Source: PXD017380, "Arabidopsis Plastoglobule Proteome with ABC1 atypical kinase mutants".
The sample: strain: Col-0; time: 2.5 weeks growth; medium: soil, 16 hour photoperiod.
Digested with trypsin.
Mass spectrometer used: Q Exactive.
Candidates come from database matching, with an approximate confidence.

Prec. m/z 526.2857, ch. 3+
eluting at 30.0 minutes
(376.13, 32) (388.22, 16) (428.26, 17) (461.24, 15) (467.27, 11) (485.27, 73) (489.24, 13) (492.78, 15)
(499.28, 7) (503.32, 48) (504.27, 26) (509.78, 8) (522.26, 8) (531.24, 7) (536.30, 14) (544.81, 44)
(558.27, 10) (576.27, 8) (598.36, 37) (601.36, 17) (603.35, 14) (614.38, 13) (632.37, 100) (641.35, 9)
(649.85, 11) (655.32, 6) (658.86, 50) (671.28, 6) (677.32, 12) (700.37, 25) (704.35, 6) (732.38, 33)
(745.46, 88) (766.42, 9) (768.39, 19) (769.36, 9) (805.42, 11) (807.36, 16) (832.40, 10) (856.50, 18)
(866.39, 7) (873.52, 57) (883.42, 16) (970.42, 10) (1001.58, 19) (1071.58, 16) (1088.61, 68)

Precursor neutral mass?
In daltons, 1575.835, from (m/z − 1.00728) × 3.

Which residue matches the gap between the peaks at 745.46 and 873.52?
Subtraction gives 128.06, which matches the residue mass of glutamine (Q) (128.06).

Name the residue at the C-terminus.
Arginine, i.e. R.

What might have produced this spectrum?
LM[Oxidation]DISQQLETVKR (confidence 99%)

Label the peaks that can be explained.
428.26 y7-H2O++
461.24 a4
489.24 b4
492.78 y8-NH3++
536.30 y9-NH3++
544.81 y9++
558.27 b5-H2O
576.27 b5
632.37 y5
649.85 y11-H2O++
658.86 y11++
732.38 y12++
745.46 y6
768.39 b7-CH4SO
832.40 b7
856.50 y7-NH3
873.52 y7
1001.58 y8
1071.58 y9-NH3
1088.61 y9